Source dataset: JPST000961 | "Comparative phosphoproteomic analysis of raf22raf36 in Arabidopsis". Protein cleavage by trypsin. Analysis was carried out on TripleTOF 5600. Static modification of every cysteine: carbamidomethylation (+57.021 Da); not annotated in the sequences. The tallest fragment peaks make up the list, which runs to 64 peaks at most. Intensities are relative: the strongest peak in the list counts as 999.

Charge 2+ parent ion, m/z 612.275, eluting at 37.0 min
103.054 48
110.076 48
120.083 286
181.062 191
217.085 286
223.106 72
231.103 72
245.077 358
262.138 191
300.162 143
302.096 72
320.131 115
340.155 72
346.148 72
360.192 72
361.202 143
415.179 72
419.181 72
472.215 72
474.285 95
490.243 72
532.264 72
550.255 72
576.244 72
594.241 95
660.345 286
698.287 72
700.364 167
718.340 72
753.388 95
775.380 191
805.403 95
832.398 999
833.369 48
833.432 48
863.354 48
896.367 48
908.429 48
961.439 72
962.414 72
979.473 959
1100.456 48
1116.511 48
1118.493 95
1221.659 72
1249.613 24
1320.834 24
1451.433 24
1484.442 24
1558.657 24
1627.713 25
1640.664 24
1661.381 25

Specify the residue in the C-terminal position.
K = lysine.

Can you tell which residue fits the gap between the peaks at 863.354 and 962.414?
Peak-to-peak difference 99.060; matches valine (V), residue mass 99.068.

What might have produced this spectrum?
  DEFGDGELVDK	confident

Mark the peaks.
120.083  imm. F
217.085  a2
245.077  b2
262.138  y2
302.096  int DGE
361.202  y3
415.179  int DGEL
474.285  y4
490.243  y9^2
660.345  y6
775.380  y7
832.398  y8
863.354  b8
962.414  b9
979.473  y9

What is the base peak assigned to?
m/z 832.398 represents y8, namely the last 8 residues (GDGELVDK), charge 1+.

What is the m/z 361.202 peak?
You are looking at y3 at m/z 361.202, which corresponds to the last 3 residues (VDK), charge 1+.